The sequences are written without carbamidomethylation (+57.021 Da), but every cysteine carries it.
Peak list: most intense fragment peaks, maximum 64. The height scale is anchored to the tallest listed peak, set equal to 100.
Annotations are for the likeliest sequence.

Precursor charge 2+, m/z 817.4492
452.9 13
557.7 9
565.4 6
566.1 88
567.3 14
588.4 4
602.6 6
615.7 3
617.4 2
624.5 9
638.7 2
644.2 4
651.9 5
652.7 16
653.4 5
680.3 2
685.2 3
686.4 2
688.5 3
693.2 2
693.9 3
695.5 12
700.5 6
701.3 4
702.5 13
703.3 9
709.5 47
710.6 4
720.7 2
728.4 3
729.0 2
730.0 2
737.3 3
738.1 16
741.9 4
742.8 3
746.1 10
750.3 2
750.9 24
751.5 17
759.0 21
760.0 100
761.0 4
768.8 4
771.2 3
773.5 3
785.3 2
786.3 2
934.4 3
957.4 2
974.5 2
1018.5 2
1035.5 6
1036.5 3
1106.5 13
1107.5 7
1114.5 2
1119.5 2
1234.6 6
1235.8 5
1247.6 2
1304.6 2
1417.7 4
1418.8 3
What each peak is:
y8: 934.4
y9 +T: 1035.5
y10 +A: 1106.5
y11 +K: 1234.6
b11: 1247.6
b11++: 624.5
b12 +G: 1304.6
b12++: 652.7
b13 +I: 1417.7
b13++: 709.5
y9-NH3: 1018.5
y14-H2O++ or b14-H2O++: 750.9
y14++ or b14++: 760.0
y9 isotope: 1036.5
y10 isotope: 1107.5
y11 isotope: 1235.8
b13 isotope: 1418.8
Peptide candidates:
1. DVGKKATERVYGITP, 99%
Mods: none
Calculated monoisotopic mass: 1632.8835 Da
Error: +0.2 ppm
Share of listed intensity explained: 43%
Observed mass: 1632.884 Da
Residues the ladder does not order: D1-K4, E8-Y11, T14-P15

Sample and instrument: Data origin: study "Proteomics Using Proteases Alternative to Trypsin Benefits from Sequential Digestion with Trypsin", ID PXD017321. The sample material stems from Schizosaccharomyces pombe OY26. Experimental condition: strain: oy26; material: whole cell lysate; extract: in-gel digest with AspN. Peptides were generated by digestion with Asp-N. Measured on LTQ Orbitrap Elite (CID). Expect fragment mass errors of up to 0.5 m/z.